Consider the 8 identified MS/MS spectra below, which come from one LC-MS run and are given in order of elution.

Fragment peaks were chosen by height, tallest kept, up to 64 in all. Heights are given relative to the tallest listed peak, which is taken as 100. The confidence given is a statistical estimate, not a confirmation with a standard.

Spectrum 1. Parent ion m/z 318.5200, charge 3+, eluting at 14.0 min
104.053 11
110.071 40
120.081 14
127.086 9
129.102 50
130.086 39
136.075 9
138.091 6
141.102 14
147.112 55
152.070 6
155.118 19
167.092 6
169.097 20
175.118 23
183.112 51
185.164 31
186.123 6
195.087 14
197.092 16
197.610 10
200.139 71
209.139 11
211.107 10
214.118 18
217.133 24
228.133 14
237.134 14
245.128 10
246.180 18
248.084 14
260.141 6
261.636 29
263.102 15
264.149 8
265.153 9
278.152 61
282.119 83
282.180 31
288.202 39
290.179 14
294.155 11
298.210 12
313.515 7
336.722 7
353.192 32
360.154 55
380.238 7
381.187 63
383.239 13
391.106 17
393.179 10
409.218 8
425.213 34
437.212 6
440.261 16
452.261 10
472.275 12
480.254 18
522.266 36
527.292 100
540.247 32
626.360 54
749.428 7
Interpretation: VNLVSGHVK picked at isotope +1
Certainty: fairly high
Fragment annotation:
ion	m/z
imm H	110.071
y1-H2O	129.102
y1-NH3	130.086
y1	147.112
a2	186.123
b2-NH3	197.092
b2	214.118
y2	246.180
y5^2+	264.149
int. SGH	282.119
int. GHV	294.155
int. VSGH	381.187
y3	383.239
y4	440.261
y5	527.292
y6	626.360

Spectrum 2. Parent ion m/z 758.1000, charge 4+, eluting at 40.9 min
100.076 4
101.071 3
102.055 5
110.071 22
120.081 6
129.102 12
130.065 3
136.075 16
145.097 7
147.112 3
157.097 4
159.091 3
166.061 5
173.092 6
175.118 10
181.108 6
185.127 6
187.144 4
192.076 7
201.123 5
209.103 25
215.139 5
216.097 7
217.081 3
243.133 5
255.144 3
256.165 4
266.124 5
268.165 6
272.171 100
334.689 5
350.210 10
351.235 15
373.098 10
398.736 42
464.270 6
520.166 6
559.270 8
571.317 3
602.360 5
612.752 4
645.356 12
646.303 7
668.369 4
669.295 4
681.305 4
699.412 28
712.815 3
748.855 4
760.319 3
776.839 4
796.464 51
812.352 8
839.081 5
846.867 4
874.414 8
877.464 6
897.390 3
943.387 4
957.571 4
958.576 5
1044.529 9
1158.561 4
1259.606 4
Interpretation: AHGGPNFMMHSGISQASEYDDPPGLREK picked at isotope +1
Certainty: fairly high
Fragment annotation:
ion	m/z
imm Q	101.071
imm E	102.055
imm H	110.071
imm F	120.081
y1-H2O	129.102
imm Y	136.075
y1	147.112
a2	181.108
int. IS	201.123
b2	209.103
int. SQ	216.097
int. SE	217.081
b3	266.124
int. PGL	268.165
y6^2+	350.210
y7^2+	398.736
y5	602.360
b12^2+	612.752
b13^2+	669.295
b7	681.305
y6	699.412
b14^2+	712.815
b15^2+	776.839
y7	796.464
b8	812.352
b17-H2O^2+	846.867
b9	943.387

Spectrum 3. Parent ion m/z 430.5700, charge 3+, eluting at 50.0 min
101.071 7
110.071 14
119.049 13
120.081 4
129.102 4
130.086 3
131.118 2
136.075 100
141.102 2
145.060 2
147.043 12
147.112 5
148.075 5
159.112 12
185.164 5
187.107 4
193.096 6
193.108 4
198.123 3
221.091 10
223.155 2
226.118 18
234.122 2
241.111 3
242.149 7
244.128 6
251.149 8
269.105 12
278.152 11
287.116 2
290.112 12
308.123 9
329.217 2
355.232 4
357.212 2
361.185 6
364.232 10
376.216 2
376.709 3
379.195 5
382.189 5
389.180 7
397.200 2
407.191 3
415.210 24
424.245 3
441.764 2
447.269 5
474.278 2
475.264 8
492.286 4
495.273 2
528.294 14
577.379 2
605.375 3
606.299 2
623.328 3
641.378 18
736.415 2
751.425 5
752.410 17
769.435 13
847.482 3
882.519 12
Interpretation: YGSVIQLLHMK picked at isotope +1
Certainty: fairly high
Fragment annotation:
ion	m/z
imm Q	101.071
imm H	110.071
y1-H2O	129.102
y1-NH3	130.086
imm Y	136.075
int. GS	145.060
y1	147.112
int. SV-CO	159.112
int. SV	187.107
a2	193.096
b2	221.091
int. LH-CO	223.155
int. GSV-H2O	226.118
int. HM-CO	241.111
int. IQ	242.149
int. GSV	244.128
int. LH	251.149
int. HM	269.105
y2	278.152
b3-H2O	290.112
b3	308.123
int. IQL	355.232
int. GSVI	357.212
int. LLH	364.232
y6-NH3^2+	376.709
a4	379.195
int. LHM	382.189
b4-H2O	389.180
y3-H2O	397.200
b4	407.191
y3	415.210
y7^2+	441.764
int. LLHM	495.273
y4	528.294
y5	641.378
y6-NH3	752.410
y6	769.435
y7	882.519

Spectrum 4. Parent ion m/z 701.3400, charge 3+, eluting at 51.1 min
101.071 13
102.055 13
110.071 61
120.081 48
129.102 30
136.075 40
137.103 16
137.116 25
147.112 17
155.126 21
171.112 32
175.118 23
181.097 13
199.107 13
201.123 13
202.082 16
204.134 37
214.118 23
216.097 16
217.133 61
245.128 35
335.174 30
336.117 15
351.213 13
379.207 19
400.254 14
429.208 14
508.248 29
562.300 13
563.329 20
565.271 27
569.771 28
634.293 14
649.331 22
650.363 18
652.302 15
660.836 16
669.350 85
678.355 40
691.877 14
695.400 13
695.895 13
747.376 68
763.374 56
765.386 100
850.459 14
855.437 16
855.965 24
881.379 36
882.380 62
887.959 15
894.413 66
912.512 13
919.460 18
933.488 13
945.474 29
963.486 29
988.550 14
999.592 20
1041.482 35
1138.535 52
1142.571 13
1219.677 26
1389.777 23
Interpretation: LGAHEGLSPTPFMNSNLMGK picked at isotope +1
Certainty: fairly high
Fragment annotation:
ion	m/z
imm E	102.055
imm H	110.071
imm F	120.081
y1-H2O	129.102
y1	147.112
b2	171.112
int. PT-H2O	181.097
int. PT	199.107
int. LS	201.123
int. NS	202.082
y2	204.134
int. PF-CO	217.133
int. PF	245.128
y3	335.174
a4	351.213
b4	379.207
int. NSNL	429.208
b5	508.248
y5	562.300
b6	565.271
y10^2+	569.771
y6	649.331
a7	650.363
b7	678.355
b8-H2O	747.376
y7	763.374
b8	765.386
y8	894.413
b10-H2O	945.474
b10	963.486
y9	1041.482
y10	1138.535

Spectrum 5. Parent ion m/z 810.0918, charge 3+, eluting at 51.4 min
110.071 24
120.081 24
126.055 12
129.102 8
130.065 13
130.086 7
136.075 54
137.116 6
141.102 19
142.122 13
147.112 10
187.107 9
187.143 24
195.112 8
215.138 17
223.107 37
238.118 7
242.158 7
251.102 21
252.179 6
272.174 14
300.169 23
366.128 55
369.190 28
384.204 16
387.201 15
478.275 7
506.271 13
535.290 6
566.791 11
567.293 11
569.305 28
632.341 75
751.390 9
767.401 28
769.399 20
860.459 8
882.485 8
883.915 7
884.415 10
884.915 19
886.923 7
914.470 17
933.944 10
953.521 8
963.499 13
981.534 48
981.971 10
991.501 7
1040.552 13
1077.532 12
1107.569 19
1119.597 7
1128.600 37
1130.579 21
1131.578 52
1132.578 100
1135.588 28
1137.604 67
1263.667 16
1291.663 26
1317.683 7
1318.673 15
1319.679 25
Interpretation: ITPTRTPVDFYPSALHPSGLMK
Certainty: high
Fragment annotation:
ion	m/z
imm H	110.071
imm F	120.081
y1-H2O	129.102
y1-NH3	130.086
imm Y	136.075
y1	147.112
a2	187.143
b2	215.138
int. PSALH	506.271
y5	535.290
y11^2+	569.305
y6	632.341
y7-H2O	751.390
y7	769.399
y8	882.485
y9	953.521
b9	981.534
y10	1040.552
y20^2+	1107.569
y11-H2O	1119.597
b10	1128.600
b21-H2O^2+	1132.578
y11	1137.604
a11	1263.667
b11	1291.663

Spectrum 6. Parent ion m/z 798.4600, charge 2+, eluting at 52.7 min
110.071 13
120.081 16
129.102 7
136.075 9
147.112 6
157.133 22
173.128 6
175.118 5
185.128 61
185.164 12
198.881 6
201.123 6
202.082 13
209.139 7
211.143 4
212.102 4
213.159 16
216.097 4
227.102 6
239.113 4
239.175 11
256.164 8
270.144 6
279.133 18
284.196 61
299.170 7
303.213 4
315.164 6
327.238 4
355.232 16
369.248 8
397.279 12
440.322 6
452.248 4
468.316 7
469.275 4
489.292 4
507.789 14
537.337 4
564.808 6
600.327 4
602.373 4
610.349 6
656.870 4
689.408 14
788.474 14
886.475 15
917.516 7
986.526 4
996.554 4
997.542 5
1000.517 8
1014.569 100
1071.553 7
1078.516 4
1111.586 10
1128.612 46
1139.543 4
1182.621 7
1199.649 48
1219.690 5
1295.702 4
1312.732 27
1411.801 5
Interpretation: ALVLANPEVSLWRK
Certainty: fairly high
Fragment annotation:
ion	m/z
y1-H2O	129.102
y1	147.112
a2	157.133
int. SL-CO	173.128
b2	185.128
int. LV-CO	185.164
int. SL	201.123
int. NP	212.102
int. LV	213.159
int. PE	227.102
b3	284.196
int. LAN	299.170
y2	303.213
b4	397.279
a5	440.322
b5	468.316
y3	489.292
y8^2+	507.789
y9^2+	564.808
y10^2+	600.327
y4	602.373
y11^2+	656.870
y5	689.408
y6	788.474
y7	917.516
y8-H2O	996.554
y8-NH3	997.542
y8	1014.569
y9-NH3	1111.586
y9	1128.612
y10-NH3	1182.621
y10	1199.649
y11-NH3	1295.702
y11	1312.732
y12	1411.801

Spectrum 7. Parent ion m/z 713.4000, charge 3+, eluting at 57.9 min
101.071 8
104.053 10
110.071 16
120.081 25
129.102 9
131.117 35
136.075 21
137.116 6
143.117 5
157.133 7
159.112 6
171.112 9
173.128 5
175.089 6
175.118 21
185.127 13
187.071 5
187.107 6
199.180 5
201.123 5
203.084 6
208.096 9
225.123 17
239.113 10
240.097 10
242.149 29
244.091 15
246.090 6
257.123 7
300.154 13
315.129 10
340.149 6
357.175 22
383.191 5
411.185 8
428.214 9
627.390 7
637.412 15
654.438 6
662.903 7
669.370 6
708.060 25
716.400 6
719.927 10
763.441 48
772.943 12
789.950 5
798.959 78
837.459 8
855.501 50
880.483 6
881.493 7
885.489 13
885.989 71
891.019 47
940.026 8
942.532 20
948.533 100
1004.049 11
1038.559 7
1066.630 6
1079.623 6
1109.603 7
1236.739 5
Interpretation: LQDALASNAGLTQSIPILRR picked at isotope +1
Certainty: fairly high
Fragment annotation:
ion	m/z
imm Q	101.071
int. GL-CO	143.117
int. AL-CO	157.133
int. GL	171.112
int. SI-CO	173.128
y1	175.118
int. AL	185.127
int. DA	187.071
int. SI	201.123
b2-NH3	225.123
b2	242.149
int. QD	244.091
int. DAL	300.154
int. QDA	315.129
b3-NH3	340.149
b3	357.175
b4-NH3	411.185
b4	428.214
y11^2+	627.390
y5-NH3	637.412
y5	654.438
y12^2+	662.903
y13^2+	719.927
y14^2+	763.441
y15-H2O^2+	789.950
y15^2+	798.959
y16^2+	855.501
y17^2+	891.019
y18-NH3^2+	940.026
y18^2+	948.533
y19-NH3^2+	1004.049
y9-NH3	1066.630
y11-NH3	1236.739

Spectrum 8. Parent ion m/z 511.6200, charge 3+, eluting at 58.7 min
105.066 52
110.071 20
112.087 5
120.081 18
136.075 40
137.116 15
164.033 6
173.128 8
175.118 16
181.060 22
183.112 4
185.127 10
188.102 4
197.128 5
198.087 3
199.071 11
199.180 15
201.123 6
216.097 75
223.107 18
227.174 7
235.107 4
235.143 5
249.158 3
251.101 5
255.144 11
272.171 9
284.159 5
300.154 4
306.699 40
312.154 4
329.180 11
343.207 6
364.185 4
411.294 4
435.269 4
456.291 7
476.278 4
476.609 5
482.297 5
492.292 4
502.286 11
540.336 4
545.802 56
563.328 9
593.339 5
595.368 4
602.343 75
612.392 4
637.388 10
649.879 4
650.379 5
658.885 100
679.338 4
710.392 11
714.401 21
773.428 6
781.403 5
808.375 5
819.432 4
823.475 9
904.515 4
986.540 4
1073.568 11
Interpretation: SQLLSYIDRLAPR picked at isotope +1
Certainty: fairly high
Fragment annotation:
ion	m/z
imm R-NH3	112.087
imm Y	136.075
int. LS-CO	173.128
y1	175.118
int. LS-H2O	183.112
int. LA	185.127
a2	188.102
b2-H2O	198.087
b2-NH3	199.071
int. LL-CO	199.180
int. LS	201.123
b2	216.097
int. SY-CO	223.107
int. LL	227.174
int. SY	251.101
y2-NH3	255.144
y2	272.171
y5^2+	306.699
b3-NH3	312.154
b3	329.180
y3	343.207
int. LSY	364.185
y4	456.291
y8^2+	502.286
y9^2+	545.802
y10-H2O^2+	593.339
y5-NH3	595.368
y10^2+	602.343
y5	612.392
y11-H2O^2+	649.879
y11-H2O^2+ isotope	650.379
y11^2+	658.885
y6-NH3	710.392
y12-NH3^2+	714.401
y7-NH3	823.475
y8-NH3	986.540
y9-NH3	1073.568

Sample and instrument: Species of origin: Homo sapiens. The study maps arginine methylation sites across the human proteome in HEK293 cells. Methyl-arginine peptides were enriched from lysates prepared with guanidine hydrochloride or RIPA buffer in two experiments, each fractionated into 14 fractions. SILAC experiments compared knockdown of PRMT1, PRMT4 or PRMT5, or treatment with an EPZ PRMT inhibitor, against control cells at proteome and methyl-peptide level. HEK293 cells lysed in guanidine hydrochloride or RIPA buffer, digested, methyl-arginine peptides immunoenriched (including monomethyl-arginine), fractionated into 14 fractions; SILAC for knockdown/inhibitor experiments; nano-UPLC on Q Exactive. Sample conditions: strain: HEK293; material: cells; extract: total proteome; method: SILAC labelling; fraction: 12. Proteolysis: trypsin. Spectra were acquired by HCD fragmentation.